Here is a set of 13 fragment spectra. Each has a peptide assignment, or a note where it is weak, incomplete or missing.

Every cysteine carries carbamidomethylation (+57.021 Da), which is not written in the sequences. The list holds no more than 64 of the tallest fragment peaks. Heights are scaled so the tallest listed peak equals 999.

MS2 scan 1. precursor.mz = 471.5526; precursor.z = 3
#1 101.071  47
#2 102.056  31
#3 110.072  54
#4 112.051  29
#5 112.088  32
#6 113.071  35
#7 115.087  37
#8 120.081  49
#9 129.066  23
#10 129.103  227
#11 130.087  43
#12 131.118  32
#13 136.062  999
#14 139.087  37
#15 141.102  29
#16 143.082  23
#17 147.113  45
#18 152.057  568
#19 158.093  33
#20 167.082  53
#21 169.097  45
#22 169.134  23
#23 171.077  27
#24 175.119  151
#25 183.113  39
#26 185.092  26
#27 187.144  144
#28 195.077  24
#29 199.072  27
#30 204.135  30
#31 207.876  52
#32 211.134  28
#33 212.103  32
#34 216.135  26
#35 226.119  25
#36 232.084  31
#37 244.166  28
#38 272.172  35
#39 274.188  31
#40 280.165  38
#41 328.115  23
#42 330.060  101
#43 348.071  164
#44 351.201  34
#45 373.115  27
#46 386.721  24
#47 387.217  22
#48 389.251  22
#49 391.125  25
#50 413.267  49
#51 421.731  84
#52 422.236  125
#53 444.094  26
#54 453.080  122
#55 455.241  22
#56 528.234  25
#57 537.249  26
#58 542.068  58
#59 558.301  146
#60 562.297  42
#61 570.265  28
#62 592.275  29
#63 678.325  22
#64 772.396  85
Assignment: TLS(+79.97)EESKPQTGR (confidence 55%); alternatively T(+79.97)LSEESKPQTGR (confidence 30%); alternatively something unlisted (confidence 15%)
Taxon: Neurospora crassa
Annotation, taking the likeliest candidate: 175.119 (y1 +R), 558.301 (y5), 387.217 (y7^2 +SK), 158.093 (y1-NH3), 187.144 (a2), 101.071 (imm(Q)), 102.056 (imm(E)), 112.088 (imm(R-NH3))

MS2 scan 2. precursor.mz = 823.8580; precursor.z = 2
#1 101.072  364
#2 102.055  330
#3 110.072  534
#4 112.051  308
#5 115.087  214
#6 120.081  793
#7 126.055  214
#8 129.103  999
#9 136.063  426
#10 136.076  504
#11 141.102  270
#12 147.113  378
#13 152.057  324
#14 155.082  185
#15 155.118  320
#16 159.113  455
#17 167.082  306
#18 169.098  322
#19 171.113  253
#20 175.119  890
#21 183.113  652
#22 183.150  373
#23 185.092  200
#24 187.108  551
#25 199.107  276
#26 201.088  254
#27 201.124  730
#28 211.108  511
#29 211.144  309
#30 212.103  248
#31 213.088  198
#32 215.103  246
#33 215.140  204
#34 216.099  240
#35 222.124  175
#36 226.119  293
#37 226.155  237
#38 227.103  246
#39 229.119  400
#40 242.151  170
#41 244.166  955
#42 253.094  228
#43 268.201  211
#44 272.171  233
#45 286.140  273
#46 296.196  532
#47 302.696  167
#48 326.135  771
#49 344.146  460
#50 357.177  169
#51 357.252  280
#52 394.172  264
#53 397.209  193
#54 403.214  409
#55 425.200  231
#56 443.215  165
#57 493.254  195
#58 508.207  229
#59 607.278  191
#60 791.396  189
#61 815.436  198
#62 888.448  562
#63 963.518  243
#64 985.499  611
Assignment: S(+79.97)LLTS(+79.97)PPSGMLPMR (confidence 55%); alternatively SLLT(+79.97)S(+79.97)PPSGMLPMR (confidence 35%); alternatively S(+79.97)LLT(+79.97)SPPSGMLPMR (confidence 10%)
Taxon: Neurospora crassa
Annotation, taking the likeliest candidate: 175.119 (y1 +R), 403.214 (y3 +PM), 791.396 (y7), 888.448 (y8 +P), 985.499 (y9 +P), 493.254 (y9^2), 394.172 (b3 +S(+79.97)LL), 183.113 (b2-H3PO4), 296.196 (b3-H3PO4), 253.094 (a2)

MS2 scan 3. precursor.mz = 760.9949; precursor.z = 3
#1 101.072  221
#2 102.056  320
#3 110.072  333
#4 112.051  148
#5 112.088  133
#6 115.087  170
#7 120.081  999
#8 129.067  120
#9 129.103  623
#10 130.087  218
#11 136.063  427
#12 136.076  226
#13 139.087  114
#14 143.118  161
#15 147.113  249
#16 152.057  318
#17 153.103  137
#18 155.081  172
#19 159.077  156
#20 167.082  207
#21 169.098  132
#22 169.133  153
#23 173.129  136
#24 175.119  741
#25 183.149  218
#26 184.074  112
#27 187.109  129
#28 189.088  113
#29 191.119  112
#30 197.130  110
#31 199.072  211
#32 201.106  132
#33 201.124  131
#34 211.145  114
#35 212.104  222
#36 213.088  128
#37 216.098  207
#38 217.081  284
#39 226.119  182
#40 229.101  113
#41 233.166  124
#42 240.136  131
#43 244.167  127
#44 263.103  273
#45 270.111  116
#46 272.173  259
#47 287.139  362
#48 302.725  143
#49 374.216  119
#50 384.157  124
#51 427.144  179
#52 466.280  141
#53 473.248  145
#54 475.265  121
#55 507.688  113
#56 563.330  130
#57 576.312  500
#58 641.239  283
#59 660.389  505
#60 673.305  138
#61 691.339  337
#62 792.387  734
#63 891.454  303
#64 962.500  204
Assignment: FDAPSDFTAAS(+79.97)EAVTDTTAQR (confidence 60%); alternatively FDAPS(+79.97)DFTAASEAVTDTTAQR (confidence 20%); alternatively FDAPSDFT(+79.97)AASEAVTDTTAQR (confidence 15%)
Taxon: Neurospora crassa
Annotation, taking the likeliest candidate: 175.119 (y1 +R), 374.216 (y3 +AQ), 475.265 (y4 +T), 576.312 (y5 +T), 691.339 (y6 +D), 792.387 (y7 +T), 891.454 (y8 +V), 962.500 (y9 +A), 263.103 (b2 +FD), 101.072 (imm(Q)), 102.056 (imm(E)), 112.088 (imm(R-NH3)), 120.081 (imm(F))

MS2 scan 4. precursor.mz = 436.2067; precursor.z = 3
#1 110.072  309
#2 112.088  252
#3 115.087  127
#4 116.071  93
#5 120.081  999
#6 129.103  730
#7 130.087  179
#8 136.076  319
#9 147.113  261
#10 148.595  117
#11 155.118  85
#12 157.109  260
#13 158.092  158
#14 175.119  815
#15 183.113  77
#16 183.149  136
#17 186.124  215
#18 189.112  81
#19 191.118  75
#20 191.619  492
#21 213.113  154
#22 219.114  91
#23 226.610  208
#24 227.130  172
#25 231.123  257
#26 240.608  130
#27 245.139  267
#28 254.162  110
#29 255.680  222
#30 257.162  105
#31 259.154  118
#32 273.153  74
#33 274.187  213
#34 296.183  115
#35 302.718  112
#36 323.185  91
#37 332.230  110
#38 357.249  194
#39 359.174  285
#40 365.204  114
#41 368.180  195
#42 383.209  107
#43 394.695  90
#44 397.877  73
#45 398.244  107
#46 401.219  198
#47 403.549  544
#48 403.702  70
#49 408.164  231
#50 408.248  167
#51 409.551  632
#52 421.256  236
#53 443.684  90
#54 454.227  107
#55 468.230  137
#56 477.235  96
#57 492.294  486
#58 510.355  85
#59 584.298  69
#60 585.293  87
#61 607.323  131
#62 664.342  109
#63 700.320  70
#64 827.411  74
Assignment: RRS(+79.97)YGDAFVR (confidence 99%)
Mods: phosphorylation on S3; Formula: C53H84N19O18P; Taxon: Neurospora crassa
Annotation: 175.119 (y1 +R), 274.187 (y2 +V), 421.256 (y3 +F), 492.294 (y4 +A), 607.323 (y5 +D), 664.342 (y6 +G), 827.411 (y7 +Y), 157.109 (b2^2 +RR), 240.608 (b3^2 +S(+79.97)), 408.164 (b6^2 +YGD), 443.684 (b7^2 +A), 158.092 (y1-NH3), 257.162 (y2-NH3), 296.183 (b2-NH3), 148.595 (b2-NH3^2), 191.619 (b3-H3PO4^2), 273.153 (b4-H3PO4^2), 359.174 (b6-H3PO4^2), 394.695 (b7-H3PO4^2), 468.230 (b8-H3PO4^2), 403.549 (precursor-H3PO4^3), 191.118 (internal AF-CO), 219.114 (internal AF), 112.088 (imm(R-NH3)), 120.081 (imm(F)), 136.076 (imm(Y))

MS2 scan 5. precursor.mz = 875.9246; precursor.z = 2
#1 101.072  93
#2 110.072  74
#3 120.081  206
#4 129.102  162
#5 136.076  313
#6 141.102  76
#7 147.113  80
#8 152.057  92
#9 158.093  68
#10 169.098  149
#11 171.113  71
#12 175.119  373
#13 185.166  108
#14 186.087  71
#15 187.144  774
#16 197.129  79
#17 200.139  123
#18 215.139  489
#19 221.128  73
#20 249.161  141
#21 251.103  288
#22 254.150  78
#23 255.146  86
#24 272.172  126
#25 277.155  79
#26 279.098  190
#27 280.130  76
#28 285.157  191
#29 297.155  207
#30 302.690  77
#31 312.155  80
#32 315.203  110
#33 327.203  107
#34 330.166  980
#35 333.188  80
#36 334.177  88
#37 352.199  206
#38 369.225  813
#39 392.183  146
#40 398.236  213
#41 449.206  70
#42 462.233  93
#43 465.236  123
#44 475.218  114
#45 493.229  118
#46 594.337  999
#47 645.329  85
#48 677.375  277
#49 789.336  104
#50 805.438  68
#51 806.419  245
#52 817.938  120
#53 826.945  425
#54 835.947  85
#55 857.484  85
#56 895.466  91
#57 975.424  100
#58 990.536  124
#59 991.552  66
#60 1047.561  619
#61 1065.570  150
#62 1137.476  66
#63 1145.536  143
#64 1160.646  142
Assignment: TLDYLGLAET(+79.97)PQPPR (confidence 99%)
Mods: phosphorylation on T10; Formula: C75H120N19O27P; Taxon: Neurospora crassa
Annotation: 175.119 (y1 +R), 272.172 (y2 +P), 369.225 (y3 +P), 594.337 (y5 +PQ), 975.424 (y8 +AET(+79.97)), 1145.536 (y10 +GL), 215.139 (b2 +TL), 330.166 (b3 +D), 493.229 (b4 +Y), 158.093 (y1-NH3), 255.146 (y2-NH3), 352.199 (y3-NH3), 677.375 (y6-H3PO4), 806.419 (y7-H3PO4), 990.536 (y9-H3PO4), 1047.561 (y10-H3PO4), 1160.646 (y11-H3PO4), 197.129 (b2-H2O), 312.155 (b3-H2O), 475.218 (b4-H2O), 645.329 (b6-H2O), 187.144 (a2), 465.236 (a4), 171.113 (internal LG), 249.161 (internal YL-CO), 251.103 (internal DY-CO), 277.155 (internal YL), 279.098 (internal DY), 334.177 (internal YLG), 392.183 (internal LDY), 449.206 (internal DYLG), 101.072 (imm(Q)), 136.076 (imm(Y))

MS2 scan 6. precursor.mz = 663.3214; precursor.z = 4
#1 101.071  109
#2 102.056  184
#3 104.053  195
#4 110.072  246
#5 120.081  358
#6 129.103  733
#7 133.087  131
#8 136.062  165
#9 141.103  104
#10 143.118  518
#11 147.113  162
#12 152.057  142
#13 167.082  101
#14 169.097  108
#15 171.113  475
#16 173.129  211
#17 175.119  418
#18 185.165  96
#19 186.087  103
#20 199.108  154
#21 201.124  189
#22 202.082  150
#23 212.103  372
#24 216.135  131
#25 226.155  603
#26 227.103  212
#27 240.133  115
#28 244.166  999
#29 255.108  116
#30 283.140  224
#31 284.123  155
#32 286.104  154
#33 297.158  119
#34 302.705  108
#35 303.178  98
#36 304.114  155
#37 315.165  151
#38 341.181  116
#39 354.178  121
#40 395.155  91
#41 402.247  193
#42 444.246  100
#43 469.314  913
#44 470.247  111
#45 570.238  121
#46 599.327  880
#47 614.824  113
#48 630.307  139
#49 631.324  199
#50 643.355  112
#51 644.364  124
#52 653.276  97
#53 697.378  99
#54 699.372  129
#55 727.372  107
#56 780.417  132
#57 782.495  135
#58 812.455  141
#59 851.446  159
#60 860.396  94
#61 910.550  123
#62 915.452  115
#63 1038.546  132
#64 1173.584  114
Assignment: KSST(+79.97)PAPAPQKEPEPEPTVEEPPK (confidence 35%); alternatively KSS(+79.97)TPAPAPQKEPEPEPTVEEPPK (confidence 15%); alternatively KSSTPAPAPQKEPEPEPT(+79.97)VEEPPK (confidence 5%); alternatively something unlisted (confidence 45%)
Annotation, taking the likeliest candidate: 147.113 (y1 +K), 244.166 (y2 +P), 171.113 (y3^2 +P), 216.135 (b2 +KS), 129.103 (y1-H2O), 226.155 (y2-H2O), 341.181 (y6-NH3^2), 199.108 (b2-NH3), 101.071 (imm(Q)), 102.056 (imm(E))

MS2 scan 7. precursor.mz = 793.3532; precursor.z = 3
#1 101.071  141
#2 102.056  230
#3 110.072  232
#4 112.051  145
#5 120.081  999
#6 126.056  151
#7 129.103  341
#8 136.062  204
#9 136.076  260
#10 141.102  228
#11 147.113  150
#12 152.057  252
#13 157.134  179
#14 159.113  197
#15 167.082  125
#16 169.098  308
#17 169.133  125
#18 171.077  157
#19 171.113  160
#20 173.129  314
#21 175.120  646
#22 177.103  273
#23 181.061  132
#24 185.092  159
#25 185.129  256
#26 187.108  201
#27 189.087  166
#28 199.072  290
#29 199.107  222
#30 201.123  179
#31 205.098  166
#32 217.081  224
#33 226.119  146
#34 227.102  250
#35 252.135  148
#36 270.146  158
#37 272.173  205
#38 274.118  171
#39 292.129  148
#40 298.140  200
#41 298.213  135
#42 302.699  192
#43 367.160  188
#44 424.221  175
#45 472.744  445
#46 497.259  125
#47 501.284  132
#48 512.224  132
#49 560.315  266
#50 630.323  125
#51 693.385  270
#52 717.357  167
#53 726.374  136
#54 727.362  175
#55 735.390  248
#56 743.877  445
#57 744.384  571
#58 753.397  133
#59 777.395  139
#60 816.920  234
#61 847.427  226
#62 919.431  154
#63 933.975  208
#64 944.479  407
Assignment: S(+79.97)SSGLSDTLAGSSGFPPTSSGSVGR (confidence 15%); alternatively SSSGLSDTLAGSS(+79.97)GFPPTSSGSVGR (confidence 10%); alternatively SSSGLSDTLAGS(+79.97)SGFPPTSSGSVGR (confidence 10%); alternatively SSS(+79.97)GLSDTLAGSSGFPPTSSGSVGR (confidence 5%); alternatively something unlisted (confidence 60%)
Annotation, taking the likeliest candidate: 175.120 (y1 +R), 847.427 (y9), 424.221 (y9^2), 944.479 (y10 +P), 472.744 (y10^2), 120.081 (imm(F))

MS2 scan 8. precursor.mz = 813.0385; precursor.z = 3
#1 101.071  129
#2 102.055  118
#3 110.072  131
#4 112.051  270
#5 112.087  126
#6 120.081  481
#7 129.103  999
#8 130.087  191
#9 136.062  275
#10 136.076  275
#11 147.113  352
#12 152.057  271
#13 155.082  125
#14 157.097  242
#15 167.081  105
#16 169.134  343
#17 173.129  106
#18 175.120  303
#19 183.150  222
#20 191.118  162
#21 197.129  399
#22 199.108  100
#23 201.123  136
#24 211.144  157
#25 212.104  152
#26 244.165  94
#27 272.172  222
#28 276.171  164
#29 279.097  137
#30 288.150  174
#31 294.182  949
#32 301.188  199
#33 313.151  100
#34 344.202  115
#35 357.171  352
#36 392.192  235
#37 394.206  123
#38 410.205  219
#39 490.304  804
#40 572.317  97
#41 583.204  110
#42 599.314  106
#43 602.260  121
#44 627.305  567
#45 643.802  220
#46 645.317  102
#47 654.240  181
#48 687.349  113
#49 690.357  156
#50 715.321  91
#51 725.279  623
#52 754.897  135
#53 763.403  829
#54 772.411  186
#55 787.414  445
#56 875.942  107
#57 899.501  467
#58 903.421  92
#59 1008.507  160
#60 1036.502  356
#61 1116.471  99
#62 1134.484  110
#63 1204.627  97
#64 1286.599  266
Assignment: VGSSEEGS(+79.97)PLKPSGAATDDRDGPK (confidence 85%); alternatively something unlisted (confidence 15%)
Mods: phosphorylation on S8; Formula: C96H158N29O43P; Taxon: Neurospora crassa
Annotation: 147.113 (y1 +K), 244.165 (y2 +P), 301.188 (y3 +G), 572.317 (y5 +RD), 687.349 (y6 +D), 903.421 (y8 +TD), 1286.599 (y13), 643.802 (y13^2), 157.097 (b2 +VG), 130.087 (y1-NH3), 875.942 (y18-H3PO4^2), 313.151 (b4-H2O), 1134.484 (b11-NH3), 129.103 (a2), 102.055 (imm(E)), 112.087 (imm(R-NH3))

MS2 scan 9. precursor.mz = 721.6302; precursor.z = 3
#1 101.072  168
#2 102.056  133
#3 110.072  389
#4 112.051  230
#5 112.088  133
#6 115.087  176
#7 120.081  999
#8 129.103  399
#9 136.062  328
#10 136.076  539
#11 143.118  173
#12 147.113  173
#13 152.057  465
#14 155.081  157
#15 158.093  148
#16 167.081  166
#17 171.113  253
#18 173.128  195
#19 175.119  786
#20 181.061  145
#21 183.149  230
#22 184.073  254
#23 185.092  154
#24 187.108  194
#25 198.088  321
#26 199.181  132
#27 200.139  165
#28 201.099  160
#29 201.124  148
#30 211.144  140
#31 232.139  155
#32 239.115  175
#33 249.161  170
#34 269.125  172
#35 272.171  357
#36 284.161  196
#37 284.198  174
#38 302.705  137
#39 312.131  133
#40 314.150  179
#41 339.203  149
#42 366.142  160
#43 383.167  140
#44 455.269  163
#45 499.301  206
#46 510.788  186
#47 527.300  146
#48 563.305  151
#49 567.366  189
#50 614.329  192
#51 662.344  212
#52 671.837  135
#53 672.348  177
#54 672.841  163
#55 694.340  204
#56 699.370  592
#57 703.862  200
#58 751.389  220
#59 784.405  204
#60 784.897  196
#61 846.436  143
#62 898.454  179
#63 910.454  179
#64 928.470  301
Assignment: GGS(+79.97)QANT(+79.97)PTNLFHDAGLM(+15.99)R (confidence 85%); alternatively something unlisted (confidence 15%)
Mods: phosphorylation on S3, phosphorylation on T7 and oxidation on M18; Formula: C83H133N27O35P2S; Taxon: Neurospora crassa
Annotation: 175.119 (y1 +R), 563.305 (y5), 694.340 (y12^2), 158.093 (y1-NH3), 499.301 (y5-CH4SO), 614.329 (y6-CH4SO), 751.389 (y7-CH4SO), 898.454 (y8-CH4SO), 662.344 (y12-CH4SO^2), 184.073 (b3-H3PO4), 312.131 (b4-H3PO4), 383.167 (b5-H3PO4), 101.072 (imm(Q)), 110.072 (imm(H)), 112.088 (imm(R-NH3)), 120.081 (imm(F))

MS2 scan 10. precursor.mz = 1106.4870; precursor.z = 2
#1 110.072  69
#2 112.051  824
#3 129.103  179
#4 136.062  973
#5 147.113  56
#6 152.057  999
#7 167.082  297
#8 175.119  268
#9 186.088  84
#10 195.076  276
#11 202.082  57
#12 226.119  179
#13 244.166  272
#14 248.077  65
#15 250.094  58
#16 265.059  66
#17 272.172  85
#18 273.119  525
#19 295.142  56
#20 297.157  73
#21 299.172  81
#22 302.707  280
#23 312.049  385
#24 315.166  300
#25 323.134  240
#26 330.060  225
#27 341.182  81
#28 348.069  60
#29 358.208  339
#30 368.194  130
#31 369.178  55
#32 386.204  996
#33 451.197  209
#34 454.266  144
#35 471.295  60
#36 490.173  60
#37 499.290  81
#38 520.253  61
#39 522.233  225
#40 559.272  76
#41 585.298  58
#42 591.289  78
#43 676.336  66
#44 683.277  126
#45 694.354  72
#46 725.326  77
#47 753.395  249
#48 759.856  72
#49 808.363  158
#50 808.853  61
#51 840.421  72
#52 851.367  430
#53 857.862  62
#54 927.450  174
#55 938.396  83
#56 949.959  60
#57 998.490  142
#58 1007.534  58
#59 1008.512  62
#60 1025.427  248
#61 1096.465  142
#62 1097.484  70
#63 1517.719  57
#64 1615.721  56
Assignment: ISNAIPS(+79.97)PQQASSPAGSQS(+79.97)PK (confidence 90%); alternatively ISNAIPS(+79.97)PQQASSPAGS(+79.97)QSPK (confidence 10%)
Mods: phosphorylation on S7 and phosphorylation on S19; Formula: C86H144N26O38P2; Taxon: Neurospora crassa
Annotation, taking the likeliest candidate: 147.113 (y1 +K), 244.166 (y2 +P), 683.277 (y6), 851.367 (y8 +PA), 938.396 (y9 +S), 1025.427 (y10 +S), 1096.465 (y11 +A), 725.326 (y14^2 +PQQ), 315.166 (b3 +ISN), 386.204 (b4 +A), 499.290 (b5 +I), 129.103 (y1-H2O), 585.298 (y6-H3PO4), 753.395 (y8-H3PO4), 840.421 (y9-H3PO4), 927.450 (y10-H3PO4), 998.490 (y11-H3PO4), 676.336 (y14-H3PO4^2), 1615.721 (y16-H3PO4), 808.363 (y16-H3PO4^2), 297.157 (b3-H2O), 368.194 (b4-H2O), 369.178 (b4-NH3), 358.208 (a4), 471.295 (a5), 1097.484 (precursor-H2O^2), 226.119 (internal PAG), 273.119 (internal SNA), 299.172 (internal NAI), 490.173 (internal PS(+79.97)PQ)

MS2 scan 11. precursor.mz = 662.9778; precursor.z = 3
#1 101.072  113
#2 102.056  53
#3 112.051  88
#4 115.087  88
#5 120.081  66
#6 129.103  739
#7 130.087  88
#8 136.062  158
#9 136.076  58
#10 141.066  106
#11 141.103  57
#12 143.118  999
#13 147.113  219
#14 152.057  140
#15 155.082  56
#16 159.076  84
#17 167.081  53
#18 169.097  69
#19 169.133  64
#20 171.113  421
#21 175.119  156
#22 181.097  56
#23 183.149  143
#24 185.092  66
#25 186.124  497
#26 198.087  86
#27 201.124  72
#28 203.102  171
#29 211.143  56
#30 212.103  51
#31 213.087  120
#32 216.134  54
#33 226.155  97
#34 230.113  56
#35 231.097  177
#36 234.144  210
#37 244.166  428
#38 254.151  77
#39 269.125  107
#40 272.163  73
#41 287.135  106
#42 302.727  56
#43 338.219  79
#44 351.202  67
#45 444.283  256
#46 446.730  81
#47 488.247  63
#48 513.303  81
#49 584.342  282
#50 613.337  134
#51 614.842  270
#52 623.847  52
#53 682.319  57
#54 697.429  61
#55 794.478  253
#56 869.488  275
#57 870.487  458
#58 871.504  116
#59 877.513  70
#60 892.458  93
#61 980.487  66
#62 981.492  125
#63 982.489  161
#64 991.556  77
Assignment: AVTEGTQLNT(+79.97)PLAS(+79.97)PLSK (confidence 95%)
Mods: phosphorylation on T10 and phosphorylation on S14; Formula: C79H137N21O34P2; Taxon: Neurospora crassa
Annotation: 147.113 (y1 +K), 234.144 (y2 +S), 444.283 (y4 +PL), 682.319 (y6 +AS(+79.97)), 892.458 (y8 +PL), 446.730 (y8^2), 171.113 (b2 +AV), 272.163 (b3 +T), 129.103 (y1-H2O), 130.087 (y1-NH3), 216.134 (y2-H2O), 513.303 (y5-H3PO4), 584.342 (y6-H3PO4), 697.429 (y7-H3PO4), 794.478 (y8-H3PO4), 488.247 (y9-H3PO4^2), 254.151 (b3-H2O), 143.118 (a2), 244.166 (a3), 269.125 (internal GTQ-H2O), 287.135 (internal GTQ), 101.072 (imm(Q)), 102.056 (imm(E))

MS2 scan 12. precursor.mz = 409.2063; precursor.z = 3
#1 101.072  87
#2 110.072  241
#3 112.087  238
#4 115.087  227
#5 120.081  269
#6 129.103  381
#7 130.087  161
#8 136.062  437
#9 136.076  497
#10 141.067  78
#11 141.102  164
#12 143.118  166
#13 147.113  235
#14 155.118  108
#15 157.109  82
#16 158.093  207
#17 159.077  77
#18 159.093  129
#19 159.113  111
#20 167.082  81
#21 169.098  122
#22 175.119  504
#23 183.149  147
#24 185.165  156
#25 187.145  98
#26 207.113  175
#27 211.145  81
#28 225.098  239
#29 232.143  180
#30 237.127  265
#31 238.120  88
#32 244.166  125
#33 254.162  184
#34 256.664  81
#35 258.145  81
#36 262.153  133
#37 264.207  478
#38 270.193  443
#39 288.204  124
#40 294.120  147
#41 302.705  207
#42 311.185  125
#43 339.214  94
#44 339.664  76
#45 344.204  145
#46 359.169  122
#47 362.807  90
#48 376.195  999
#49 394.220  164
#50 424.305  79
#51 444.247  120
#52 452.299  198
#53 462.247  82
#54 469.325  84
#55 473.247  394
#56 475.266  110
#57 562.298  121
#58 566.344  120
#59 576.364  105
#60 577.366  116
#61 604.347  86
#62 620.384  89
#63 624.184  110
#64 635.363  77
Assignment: RLS(+79.97)LNSVNSR (confidence 99%)
Mods: phosphorylation on S3; Formula: C46H85N18O19P; Taxon: Neurospora crassa
Annotation: 175.119 (y1 +R), 262.153 (y2 +S), 376.195 (y3 +N), 475.266 (y4 +V), 562.298 (y5 +S), 270.193 (b2 +RL), 157.109 (y1-H2O), 158.093 (y1-NH3), 359.169 (y3-NH3), 339.214 (b3-H3PO4), 452.299 (b4-H3PO4), 566.344 (b5-H3PO4), 112.087 (imm(R-NH3))

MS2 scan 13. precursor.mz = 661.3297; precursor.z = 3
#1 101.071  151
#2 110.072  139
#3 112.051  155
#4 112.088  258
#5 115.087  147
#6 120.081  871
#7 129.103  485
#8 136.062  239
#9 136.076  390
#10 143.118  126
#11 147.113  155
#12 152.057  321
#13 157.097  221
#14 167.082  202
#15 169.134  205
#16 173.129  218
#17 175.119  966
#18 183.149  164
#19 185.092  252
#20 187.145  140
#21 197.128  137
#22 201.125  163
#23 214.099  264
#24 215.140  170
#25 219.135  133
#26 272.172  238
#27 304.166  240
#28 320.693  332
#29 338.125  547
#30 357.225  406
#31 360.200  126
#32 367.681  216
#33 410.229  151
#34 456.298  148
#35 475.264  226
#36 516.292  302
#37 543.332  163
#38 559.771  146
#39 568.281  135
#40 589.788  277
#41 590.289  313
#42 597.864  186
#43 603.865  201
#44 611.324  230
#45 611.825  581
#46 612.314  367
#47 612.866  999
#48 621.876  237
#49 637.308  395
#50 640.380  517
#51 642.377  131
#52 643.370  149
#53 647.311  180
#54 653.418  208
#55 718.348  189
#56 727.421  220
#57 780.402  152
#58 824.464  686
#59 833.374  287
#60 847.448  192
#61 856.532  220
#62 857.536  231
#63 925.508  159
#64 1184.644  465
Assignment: LRVST(+79.97)IGGATIDAGDSNVR (confidence 55%); alternatively LRVS(+79.97)TIGGATIDAGDSNVR (confidence 35%); alternatively LRVSTIGGAT(+79.97)IDAGDSNVR (confidence 5%)
Taxon: Neurospora crassa
Annotation, taking the likeliest candidate: 175.119 (y1 +R), 475.264 (y4 +SNV), 590.289 (y5 +D), 647.311 (y6 +G), 718.348 (y7 +A), 833.374 (y8 +D), 559.771 (y11^2 +ATI), 456.298 (b4), 637.308 (b5 +T(+79.97)), 112.088 (imm(R-NH3))

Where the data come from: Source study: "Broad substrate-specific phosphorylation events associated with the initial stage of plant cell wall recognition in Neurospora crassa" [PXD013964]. The biological material was derived from Neurospora crassa. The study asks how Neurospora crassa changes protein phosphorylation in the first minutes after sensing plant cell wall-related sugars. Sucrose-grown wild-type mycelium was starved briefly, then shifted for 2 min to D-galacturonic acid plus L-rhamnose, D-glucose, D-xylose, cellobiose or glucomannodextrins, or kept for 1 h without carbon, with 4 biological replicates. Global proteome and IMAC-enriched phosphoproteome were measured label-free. Protein digestion was performed with trypsin. Mass spectrometer used: Q Exactive.